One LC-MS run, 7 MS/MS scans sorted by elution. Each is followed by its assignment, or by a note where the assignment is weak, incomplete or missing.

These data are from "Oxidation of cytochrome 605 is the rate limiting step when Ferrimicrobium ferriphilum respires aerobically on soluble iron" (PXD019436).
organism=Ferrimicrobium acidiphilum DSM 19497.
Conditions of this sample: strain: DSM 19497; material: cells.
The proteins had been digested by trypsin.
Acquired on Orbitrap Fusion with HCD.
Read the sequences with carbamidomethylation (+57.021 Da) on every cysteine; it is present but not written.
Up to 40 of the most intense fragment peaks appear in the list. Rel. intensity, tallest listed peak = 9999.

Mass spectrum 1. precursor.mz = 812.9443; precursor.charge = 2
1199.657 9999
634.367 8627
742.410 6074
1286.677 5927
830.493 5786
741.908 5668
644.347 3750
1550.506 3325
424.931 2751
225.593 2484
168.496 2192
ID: AAPVSPSGQPVPPPPAR
Confidence: 0.90
Next best: none found
Mass error: +0.5 ppm
Fragment assignments:
  634.367 y6+
  741.908 y15++
  742.410 y15++ isotope
  830.493 y8+
  1199.657 y12+
  1286.677 y13+

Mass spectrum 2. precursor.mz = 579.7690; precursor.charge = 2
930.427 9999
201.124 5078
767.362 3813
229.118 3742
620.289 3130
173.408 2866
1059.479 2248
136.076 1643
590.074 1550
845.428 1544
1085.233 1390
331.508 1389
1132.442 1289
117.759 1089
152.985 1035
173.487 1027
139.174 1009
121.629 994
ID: VEYFDSAAEK
Confidence: 0.90
Next best: none found
Mass error: -0.5 ppm
Fragment assignments:
  136.076 immonium Y
  201.124 a2+
  229.118 b2+
  620.289 y6+
  767.362 y7+
  930.427 y8+
  1059.479 y9+

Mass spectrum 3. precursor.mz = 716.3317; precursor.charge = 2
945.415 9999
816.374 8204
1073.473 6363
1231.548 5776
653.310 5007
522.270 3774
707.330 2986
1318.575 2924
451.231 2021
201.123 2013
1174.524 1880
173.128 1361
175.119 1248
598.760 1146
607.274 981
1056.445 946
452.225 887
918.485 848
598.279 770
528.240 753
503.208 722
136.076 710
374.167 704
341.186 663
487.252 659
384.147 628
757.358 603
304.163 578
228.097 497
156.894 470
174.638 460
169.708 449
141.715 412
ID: LSGTQEYMAFER
Confidence: 0.99
Next best: none found
Mass error: -0.8 ppm
Fragment assignments:
  136.076 immonium Y
  173.128 a2+
  175.119 y1+
  201.123 b2+
  304.163 y2+
  341.186 b4-H2O+
  374.167 internal SGTQ
  451.231 y3+
  487.252 b5+
  522.270 y4+
  528.240 y8-H2O++
  598.279 b6-H2O+
  607.274 y10-H2O++
  653.310 y5+
  707.330 prec-H2O++
  816.374 y6+
  945.415 y7+
  1056.445 y8-NH3+
  1073.473 y8+
  1174.524 y9+
  1231.548 y10+
  1318.575 y11+

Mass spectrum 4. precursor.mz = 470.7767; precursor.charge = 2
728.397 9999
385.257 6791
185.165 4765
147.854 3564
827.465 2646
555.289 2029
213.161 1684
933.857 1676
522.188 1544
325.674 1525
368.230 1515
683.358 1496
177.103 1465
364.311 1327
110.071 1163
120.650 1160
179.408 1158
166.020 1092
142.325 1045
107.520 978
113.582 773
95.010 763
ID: IVDLDPIR
Confidence: 0.90
Next best: none found
Mass error: -0.1 ppm
Fragment assignments:
  185.165 a2+
  213.161 b2+
  368.230 y3-NH3+
  385.257 y3+
  728.397 y6+
  827.465 y7+

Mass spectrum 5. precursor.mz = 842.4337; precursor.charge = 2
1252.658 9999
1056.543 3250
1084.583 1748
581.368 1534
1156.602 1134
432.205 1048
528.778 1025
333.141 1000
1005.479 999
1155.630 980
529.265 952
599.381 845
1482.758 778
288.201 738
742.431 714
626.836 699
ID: SSTGVPVPTSQYFSVK
Confidence: 0.90
Next best: none found
Mass error: +0.8 ppm
Fragment assignments:
  333.141 b4+
  432.205 b5+
  528.778 y9++
  529.265 b6+
  626.836 y11++
  1056.543 y9+
  1155.630 y10+
  1252.658 y11+

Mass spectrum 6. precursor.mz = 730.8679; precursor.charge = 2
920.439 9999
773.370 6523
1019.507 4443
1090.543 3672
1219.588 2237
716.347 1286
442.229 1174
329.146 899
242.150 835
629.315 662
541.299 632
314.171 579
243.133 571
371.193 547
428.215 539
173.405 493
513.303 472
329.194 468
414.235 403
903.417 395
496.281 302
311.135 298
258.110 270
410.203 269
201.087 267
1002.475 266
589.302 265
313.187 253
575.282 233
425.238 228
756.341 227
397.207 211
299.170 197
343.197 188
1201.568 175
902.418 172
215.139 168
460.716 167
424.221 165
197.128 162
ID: GAIEAVFGSWNGPR
Confidence: 0.99
Next best: none found
Mass error: +0.3 ppm
Fragment assignments:
  201.087 internal EA
  215.139 internal IE-CO
  242.150 b3+
  243.133 internal IE
  314.171 internal AIE
  329.194 y3+
  343.197 a4+
  371.193 b4+
  414.235 a5+
  424.221 b5-H2O+
  442.229 b5+
  513.303 a6+
  541.299 b6+
  629.315 y5+
  716.347 y6+
  756.341 y7-NH3+
  773.370 y7+
  903.417 y8-NH3+
  920.439 y8+
  1002.475 y9-NH3+
  1019.507 y9+
  1090.543 y10+
  1201.568 y11-H2O+
  1219.588 y11+

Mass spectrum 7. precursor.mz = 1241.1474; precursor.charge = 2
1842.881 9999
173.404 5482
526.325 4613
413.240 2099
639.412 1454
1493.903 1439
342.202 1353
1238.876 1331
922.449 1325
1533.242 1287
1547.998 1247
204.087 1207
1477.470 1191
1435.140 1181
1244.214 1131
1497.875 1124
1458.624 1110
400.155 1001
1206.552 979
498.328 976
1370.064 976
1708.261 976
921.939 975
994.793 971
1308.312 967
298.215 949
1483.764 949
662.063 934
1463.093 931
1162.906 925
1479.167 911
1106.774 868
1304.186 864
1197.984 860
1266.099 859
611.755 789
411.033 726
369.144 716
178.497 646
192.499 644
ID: LDLLAIPDFAFGAMENLGAVTFR
Confidence: 0.60
Next best: anything else (0.40)
Fragment assignments:
  298.215 internal LLA
  342.202 b3+
  413.240 internal DLLA
  498.328 a5+
  526.325 b5+
  639.412 b6+
  921.939 y17++
  1483.764 y14+
  1842.881 y17+